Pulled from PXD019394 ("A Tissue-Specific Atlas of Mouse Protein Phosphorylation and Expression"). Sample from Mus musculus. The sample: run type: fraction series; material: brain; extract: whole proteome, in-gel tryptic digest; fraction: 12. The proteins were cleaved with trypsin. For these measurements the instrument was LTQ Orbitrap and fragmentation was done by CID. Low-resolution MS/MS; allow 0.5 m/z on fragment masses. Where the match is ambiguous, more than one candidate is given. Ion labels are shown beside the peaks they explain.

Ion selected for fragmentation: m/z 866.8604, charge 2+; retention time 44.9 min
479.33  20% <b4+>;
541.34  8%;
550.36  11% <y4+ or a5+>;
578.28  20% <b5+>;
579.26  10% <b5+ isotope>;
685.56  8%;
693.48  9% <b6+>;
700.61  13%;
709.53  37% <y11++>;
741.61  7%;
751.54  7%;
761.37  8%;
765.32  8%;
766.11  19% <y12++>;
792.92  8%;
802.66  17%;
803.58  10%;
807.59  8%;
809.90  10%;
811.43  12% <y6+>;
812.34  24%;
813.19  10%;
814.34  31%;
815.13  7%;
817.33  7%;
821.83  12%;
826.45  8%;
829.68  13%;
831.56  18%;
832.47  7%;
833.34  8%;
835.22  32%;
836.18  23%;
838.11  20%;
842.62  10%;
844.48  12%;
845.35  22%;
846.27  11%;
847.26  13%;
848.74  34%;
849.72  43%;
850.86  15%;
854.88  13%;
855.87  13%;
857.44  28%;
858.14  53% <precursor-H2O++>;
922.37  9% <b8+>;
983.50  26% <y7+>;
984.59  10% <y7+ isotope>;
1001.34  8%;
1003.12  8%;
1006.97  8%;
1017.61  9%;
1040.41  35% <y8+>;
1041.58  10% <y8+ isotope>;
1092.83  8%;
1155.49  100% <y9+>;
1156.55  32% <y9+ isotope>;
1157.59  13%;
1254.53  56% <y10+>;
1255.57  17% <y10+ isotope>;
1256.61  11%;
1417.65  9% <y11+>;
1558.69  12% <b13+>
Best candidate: DSLYVDGD[+57.0215]C[+57.0215]TM[+15.9949]DIR [favoured, 75%]